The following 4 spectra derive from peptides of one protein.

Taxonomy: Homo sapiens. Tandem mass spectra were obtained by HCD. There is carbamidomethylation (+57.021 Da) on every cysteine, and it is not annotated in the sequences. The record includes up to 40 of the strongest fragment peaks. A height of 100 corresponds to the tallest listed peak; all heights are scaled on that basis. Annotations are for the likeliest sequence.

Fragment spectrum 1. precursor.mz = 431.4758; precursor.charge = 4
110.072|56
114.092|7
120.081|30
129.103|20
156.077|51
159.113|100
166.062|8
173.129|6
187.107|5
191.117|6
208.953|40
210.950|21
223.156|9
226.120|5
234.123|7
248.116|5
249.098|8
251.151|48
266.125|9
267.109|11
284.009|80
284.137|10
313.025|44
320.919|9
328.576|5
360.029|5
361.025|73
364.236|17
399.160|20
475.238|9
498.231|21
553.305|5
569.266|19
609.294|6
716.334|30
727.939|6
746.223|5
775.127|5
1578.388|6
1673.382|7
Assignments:
| m/z | ion |
|---|---|
| 159.113 | a2 |
| 110.072 | imm(H) |
| 156.077 | y1 |
| 251.151 | internal-LH |
| 120.081 | imm(F) |
| 716.334 | y6 |
| 498.231 | y4 |
| 399.160 | y3 |
| 569.266 | y5 |
| 364.236 | internal-LHI |
| 267.109 | y2-NH3 |
| 284.137 | y2 |
| 223.156 | internal-LH-CO |
| 266.125 | y2-H2O |
| 475.238 | y12 3+ |
| 187.107 | b2 |
Leading candidate: SVLHIDDKVFAVDQH
Conf.: 0.99

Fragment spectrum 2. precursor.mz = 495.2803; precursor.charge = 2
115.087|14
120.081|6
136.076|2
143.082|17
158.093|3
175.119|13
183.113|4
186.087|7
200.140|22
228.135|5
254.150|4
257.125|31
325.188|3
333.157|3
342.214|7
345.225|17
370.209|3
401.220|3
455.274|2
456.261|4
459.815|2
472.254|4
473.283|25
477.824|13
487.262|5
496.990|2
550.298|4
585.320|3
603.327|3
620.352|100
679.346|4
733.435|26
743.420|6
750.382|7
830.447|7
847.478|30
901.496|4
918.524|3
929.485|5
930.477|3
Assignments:
| m/z | ion |
|---|---|
| 620.352 | y5 |
| 257.125 | b3 |
| 847.478 | y7 |
| 733.435 | y6 |
| 473.283 | y4 |
| 200.140 | internal-NI-CO |
| 143.082 | b2 |
| 345.225 | y3 |
| 115.087 | a2 |
| 175.119 | y1 |
| 342.214 | a4 |
| 186.087 | internal-AN |
| 830.447 | y7-NH3 |
| 120.081 | imm(F) |
| 228.135 | internal-NI |
| 456.261 | y4-NH3 |
| 901.496 | y8-NH3 |
| 370.209 | b4 |
| 603.327 | y5-NH3 |
| 158.093 | y1-NH3 |
| 333.157 | internal-FQG |
| 918.524 | y8 |
| 455.274 | y4-H2O |
Leading candidate: AANIFQGIR
Conf.: 0.99

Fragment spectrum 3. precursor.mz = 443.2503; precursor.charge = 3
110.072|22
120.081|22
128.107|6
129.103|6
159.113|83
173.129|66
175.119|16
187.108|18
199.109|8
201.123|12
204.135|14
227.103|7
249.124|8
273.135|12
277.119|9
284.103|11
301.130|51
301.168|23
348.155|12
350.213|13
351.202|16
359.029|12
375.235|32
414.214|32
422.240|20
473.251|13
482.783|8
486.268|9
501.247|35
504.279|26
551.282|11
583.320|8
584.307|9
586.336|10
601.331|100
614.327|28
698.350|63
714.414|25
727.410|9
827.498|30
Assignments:
| m/z | ion |
|---|---|
| 601.331 | y5 |
| 173.129 | a2 |
| 301.130 | internal-YH |
| 501.247 | b4 |
| 414.214 | internal-IYH |
| 375.235 | y3 |
| 827.498 | y7 |
| 614.327 | b5 |
| 504.279 | y4 |
| 714.414 | y6 |
| 301.168 | y5 2+ |
| 110.072 | imm(H) |
| 175.119 | y1 |
| 473.251 | a4 |
| 273.135 | internal-YH-CO |
| 201.123 | b2 |
| 586.336 | a5 |
| 727.410 | b6 |
| 486.268 | y4-H2O |
| 584.307 | y5-NH3 |
| 199.109 | internal-PE-CO |
| 482.783 | y8 2+ |
| 583.320 | y5-H2O |
| 227.103 | internal-PE |
Leading candidate: SIYHILPETVR
Conf.: 0.99

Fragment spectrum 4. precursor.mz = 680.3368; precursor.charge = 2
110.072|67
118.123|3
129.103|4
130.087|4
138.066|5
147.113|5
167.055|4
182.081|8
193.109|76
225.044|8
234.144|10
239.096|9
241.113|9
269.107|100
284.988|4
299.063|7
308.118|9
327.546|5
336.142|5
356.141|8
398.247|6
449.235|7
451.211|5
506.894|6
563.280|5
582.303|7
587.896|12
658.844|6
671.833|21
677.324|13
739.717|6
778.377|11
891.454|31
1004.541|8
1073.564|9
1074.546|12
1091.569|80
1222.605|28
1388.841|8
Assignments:
| m/z | ion |
|---|---|
| 269.107 | b2 |
| 1091.569 | y10 |
| 110.072 | imm(H) |
| 891.454 | y8 |
| 1222.605 | y11 |
| 671.833 | p-NH3 2+ |
| 677.324 | y6 |
| 1074.546 | y10-NH3 |
| 778.377 | y7 |
| 234.144 | y2 |
| 1073.564 | y10-H2O |
| 241.113 | a2 |
| 356.141 | b3 |
| 1004.541 | y9 |
| 449.235 | y4 |
| 582.303 | b5 |
| 563.280 | y5 |
| 451.211 | b4-H2O |
| 147.113 | y1 |
| 129.103 | y1-H2O |
| 130.087 | y1-NH3 |
Leading candidate: HMSILTNNNTSK
Conf.: 0.99

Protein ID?
Putative methyltransferase NSUN7 (NSUN7, Q8NE18).

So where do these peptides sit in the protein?
AANIFQGIR (50-58), SIYHILPETVR (183-193), SVLHIDDKVFAVDQH (232-246), HMSILTNNNTSK (309-320).

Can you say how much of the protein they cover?
They account for 47 of the protein's 718 residues (7%).